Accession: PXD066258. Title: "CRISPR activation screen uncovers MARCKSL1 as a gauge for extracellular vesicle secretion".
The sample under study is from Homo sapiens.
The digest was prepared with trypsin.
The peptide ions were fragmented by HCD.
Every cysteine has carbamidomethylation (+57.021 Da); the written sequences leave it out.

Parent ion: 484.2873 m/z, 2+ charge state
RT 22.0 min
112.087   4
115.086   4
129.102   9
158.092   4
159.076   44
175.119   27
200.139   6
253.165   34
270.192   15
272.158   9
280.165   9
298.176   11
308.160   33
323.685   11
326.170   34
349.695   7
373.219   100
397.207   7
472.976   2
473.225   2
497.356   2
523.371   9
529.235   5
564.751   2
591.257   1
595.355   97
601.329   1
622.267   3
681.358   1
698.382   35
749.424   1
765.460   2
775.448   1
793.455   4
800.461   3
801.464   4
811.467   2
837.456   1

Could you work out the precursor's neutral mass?
Using (m/z − 1.00728) × 2, the mass is 966.560 Da.

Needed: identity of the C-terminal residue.
R (arginine).

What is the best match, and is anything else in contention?
RLPPELSR
Reliability: 0.98
Could also be: none

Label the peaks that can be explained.
Imm-R-NH3: 112.087
y1-NH3: 158.092
y1: 175.119
b2-NH3: 253.165
b2: 270.192
y6++: 349.695
y5: 601.329
y6-NH3: 681.358
y6: 698.382
a7: 765.460
b7-H2O: 775.448
b7: 793.455
y7: 811.467

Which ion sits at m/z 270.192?
mz=270.192; ion=b2; description=the first 2 residues (RL), charge 1+

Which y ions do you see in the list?
y1, y5, y6 and y7.